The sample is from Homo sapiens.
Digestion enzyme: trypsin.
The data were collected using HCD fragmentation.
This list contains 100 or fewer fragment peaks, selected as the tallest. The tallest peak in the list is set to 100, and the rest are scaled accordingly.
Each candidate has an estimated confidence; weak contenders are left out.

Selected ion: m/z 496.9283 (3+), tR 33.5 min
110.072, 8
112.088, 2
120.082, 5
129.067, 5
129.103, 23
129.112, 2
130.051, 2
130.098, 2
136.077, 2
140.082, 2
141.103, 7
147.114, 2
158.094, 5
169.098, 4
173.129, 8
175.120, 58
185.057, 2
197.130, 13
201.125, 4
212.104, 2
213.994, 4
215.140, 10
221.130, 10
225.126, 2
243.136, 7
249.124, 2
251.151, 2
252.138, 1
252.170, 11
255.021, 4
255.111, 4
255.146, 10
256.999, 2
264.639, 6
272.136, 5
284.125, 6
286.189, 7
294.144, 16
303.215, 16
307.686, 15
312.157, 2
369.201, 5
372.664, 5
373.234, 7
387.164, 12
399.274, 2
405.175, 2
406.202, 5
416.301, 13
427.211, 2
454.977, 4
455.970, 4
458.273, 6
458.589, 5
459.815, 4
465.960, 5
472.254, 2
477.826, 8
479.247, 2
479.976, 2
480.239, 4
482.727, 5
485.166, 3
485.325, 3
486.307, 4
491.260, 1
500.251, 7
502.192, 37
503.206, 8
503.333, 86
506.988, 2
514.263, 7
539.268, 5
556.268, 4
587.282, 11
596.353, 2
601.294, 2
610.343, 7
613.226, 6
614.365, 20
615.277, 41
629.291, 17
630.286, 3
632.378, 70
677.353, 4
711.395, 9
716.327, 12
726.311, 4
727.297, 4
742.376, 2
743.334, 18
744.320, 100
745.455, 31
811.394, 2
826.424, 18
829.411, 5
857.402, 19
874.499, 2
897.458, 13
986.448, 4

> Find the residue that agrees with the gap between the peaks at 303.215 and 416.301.
The gap comes to 113.086. The residue that fits is leucine or isoleucine (L/I), residue mass 113.084.

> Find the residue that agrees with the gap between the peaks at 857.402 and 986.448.
They sit 129.046 apart, and that matches glutamate (E) (residue mass 129.043).

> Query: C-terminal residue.
Arginine, R.

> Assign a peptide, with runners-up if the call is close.
DDRDLQ(+0.98)IESLKR (0.98)

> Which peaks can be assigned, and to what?
y1+ +R = 175.120, y2+ +K = 303.215, y3+ +L = 416.301, y4+ +S = 503.333, y4++ = 252.170, y5+ +E = 632.378, y6+ +I = 745.455, y6++ = 373.234, y7+ +Q(+0.98) = 874.499, y11+++ = 458.589, b3+ +DDR = 387.164, b4+ +D = 502.192, b5+ +L = 615.277, b6+ +Q(+0.98) = 744.320, b6++ = 372.664, b7+ +I = 857.402, b8+ +E = 986.448, y1-NH3+ = 158.094, y2-NH3+ = 286.189, y3-NH3+ = 399.274, y4-H2O+ = 485.325, y4-NH3+ = 486.307, y5-H2O+ = 614.365, y5-H2O++ = 307.686, b4-NH3+ = 485.166, b6-H2O+ = 726.311, b6-NH3+ = 727.297, a5+ = 587.282, a6+ = 716.327, a7+ = 829.411, internal SL-CO = 173.129, internal SL = 201.125, internal LQ(+0.98)-CO = 215.140, internal LQ(+0.98) = 243.136, internal DR = 272.136, internal DRDL = 500.251, internal RDLQ(+0.98) = 514.263, Imm-R-NH3 = 112.088